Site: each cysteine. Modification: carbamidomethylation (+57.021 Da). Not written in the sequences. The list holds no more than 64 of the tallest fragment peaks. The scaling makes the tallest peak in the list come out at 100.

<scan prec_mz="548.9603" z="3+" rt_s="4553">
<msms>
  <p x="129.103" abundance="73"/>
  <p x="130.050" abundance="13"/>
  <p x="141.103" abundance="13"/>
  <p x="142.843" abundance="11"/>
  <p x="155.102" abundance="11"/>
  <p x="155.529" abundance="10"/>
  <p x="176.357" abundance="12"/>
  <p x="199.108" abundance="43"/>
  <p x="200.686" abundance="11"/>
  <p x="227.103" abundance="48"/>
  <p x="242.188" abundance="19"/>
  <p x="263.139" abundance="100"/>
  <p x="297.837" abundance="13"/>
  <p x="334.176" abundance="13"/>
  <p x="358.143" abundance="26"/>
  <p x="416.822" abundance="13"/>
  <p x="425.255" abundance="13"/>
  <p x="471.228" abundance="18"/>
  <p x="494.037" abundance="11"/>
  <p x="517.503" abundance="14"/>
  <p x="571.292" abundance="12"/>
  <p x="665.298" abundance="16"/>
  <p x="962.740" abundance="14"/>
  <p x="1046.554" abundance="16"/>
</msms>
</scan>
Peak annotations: 263.139 = y2 +PF, 334.176 = y3 +A, 1046.554 = y10, 227.103 = b2 +PE, 358.143 = b3 +M, 471.228 = b4 +I, 199.108 = a2, 242.188 = int IK
Call: PEMIKSPADIKTAPF (probable)
Formula: C75H121N17O22S | Error: -0.1 ppm | Source protein: Cytochrome c oxidase subunit (LOC113498088, A0A7E5VZU1) | Taxon: Trichoplusia ni | Precursor neutral mass: 1643.859 Da | Stretches of unproven order: P1-E2, S6-T12, P14-F15

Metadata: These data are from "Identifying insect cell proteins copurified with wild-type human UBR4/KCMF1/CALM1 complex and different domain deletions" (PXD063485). Organism: Trichoplusia ni. Conditions of this sample: strain: High Five cells; material: purified recombinant human UBR4/KCMF1/CALM1 complex with copurified insect proteins; extract: HisTrap affinity and size-exclusion purification. Cleavage enzyme: Asp-N. MS instrument: Orbitrap Exploris 480 | fragmentation: HCD.